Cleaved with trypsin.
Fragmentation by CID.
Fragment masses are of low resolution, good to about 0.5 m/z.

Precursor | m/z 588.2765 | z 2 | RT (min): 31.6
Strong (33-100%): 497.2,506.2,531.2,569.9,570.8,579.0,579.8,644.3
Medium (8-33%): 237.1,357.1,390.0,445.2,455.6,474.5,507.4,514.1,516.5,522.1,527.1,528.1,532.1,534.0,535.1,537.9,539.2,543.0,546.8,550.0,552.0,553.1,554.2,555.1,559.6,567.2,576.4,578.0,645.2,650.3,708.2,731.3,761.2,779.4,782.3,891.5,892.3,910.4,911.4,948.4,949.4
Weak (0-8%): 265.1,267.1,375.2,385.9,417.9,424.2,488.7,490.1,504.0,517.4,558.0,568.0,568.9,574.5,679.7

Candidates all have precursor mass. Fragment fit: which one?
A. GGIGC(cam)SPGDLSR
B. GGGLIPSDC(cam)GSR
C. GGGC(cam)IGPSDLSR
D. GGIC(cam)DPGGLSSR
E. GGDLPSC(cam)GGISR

Option: A; peptide: GGIGC(cam)SPGDLSR.

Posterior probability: 0.99
Assignments: [(579.0, "precursor-H2O++"), (531.2, "y10++"), (644.3, "y6+"), (731.3, "y7+"), (948.4, "y9+"), (445.2, "b5+"), (949.4, "y9+ 13C"), (514.1, "b6-H2O+"), (891.5, "y8+"), (645.2, "y6+ 13C"), (375.2, "y3+"), (490.1, "y4+"), (267.1, "b4-H2O+")]